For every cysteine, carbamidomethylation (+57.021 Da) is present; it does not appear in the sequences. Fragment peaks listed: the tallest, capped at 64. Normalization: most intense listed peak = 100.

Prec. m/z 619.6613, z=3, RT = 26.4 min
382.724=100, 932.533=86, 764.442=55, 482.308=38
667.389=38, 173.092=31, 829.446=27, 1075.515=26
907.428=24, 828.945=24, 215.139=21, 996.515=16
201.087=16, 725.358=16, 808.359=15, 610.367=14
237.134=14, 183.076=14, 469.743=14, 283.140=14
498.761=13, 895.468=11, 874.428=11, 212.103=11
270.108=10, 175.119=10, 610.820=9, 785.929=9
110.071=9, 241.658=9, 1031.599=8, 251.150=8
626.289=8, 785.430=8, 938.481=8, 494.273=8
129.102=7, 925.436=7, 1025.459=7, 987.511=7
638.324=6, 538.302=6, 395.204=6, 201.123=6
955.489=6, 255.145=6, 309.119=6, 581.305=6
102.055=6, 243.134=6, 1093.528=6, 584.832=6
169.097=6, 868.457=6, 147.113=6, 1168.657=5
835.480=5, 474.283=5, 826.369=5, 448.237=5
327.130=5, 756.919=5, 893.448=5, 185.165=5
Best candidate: EASGSSAVHVPAPGGAPPIR
Reliability: 99%
Mods: none
Calculated monoisotopic mass: 1855.9541 Da
Precursor error: +4.3 ppm
Explained intensity: 73%
Cleavages seen: 12 of 19
Source protein: Basement membrane-specific heparan sulfate proteoglycan core protein (HSPG2, P98160)
Measured neutral mass: 1855.962 Da
Residues whose order the peaks leave open: E1-A2, S5-V8, G15-A16, P17-I19
Peak identities: a1 = 102.055 | imm H = 110.071 | int(PA) = 169.097 | a2 = 173.092 | y1 = 175.119 | b2-H2O = 183.076 | b2 = 201.087 | int(PGG) = 212.103 | int(VH) = 237.134 | y4^2+ = 241.658 | b3-H2O = 270.108 | int(APGG) = 283.140 | b4-H2O = 327.130 | y8^2+ = 382.724 | int(SAVH) = 395.204 | y4 = 482.308 | y12^2+ = 584.832 | y6 = 610.367 | y7 = 667.389 | y16^2+ = 756.919 | y8 = 764.442 | y17^2+ = 785.430 | y17^2+ 13C = 785.929 | b9-H2O = 808.359 | b9 = 826.369 | y18^2+ = 828.945 | y18^2+ 13C = 829.446 | y9 = 835.480 | b10-H2O = 907.428 | b10 = 925.436 | y10 = 932.533 | y11 = 1031.599 | b12-H2O = 1075.515 | b12 = 1093.528 | y12 = 1168.657

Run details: The analysed material came from Homo sapiens. Tandem mass spectra were obtained by HCD.